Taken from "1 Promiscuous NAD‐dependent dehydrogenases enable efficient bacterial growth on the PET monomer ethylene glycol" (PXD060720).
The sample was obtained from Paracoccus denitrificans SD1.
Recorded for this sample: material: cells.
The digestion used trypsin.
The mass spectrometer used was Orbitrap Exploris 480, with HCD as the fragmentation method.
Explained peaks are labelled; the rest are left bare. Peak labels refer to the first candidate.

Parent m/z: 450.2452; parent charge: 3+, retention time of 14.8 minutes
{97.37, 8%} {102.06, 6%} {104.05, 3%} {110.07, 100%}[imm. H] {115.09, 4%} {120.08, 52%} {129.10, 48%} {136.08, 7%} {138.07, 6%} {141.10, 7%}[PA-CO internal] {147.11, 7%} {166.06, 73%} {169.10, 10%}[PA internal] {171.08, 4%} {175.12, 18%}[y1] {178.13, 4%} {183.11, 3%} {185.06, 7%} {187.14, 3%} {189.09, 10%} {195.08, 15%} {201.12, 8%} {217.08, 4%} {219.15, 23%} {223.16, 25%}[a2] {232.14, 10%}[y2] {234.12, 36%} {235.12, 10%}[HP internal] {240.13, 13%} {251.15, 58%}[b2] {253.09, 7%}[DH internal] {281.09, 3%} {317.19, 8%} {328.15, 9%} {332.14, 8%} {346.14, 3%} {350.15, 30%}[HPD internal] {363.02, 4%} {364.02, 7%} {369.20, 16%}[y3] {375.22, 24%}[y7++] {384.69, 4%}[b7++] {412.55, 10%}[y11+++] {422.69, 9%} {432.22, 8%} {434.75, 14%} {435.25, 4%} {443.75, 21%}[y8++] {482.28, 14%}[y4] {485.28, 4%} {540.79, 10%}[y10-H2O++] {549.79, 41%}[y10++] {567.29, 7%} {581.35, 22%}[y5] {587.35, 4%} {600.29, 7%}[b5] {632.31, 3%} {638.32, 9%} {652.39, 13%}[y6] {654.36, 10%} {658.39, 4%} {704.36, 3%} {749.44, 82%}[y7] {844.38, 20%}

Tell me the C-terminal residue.
The residue is arginine (R).

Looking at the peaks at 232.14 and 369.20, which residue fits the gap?
With a residue mass of 137.06, histidine (H) matches the gap of 137.06.

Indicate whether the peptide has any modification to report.
No.

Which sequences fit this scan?
IHPDHPAVIHGR
Est. probability: 99%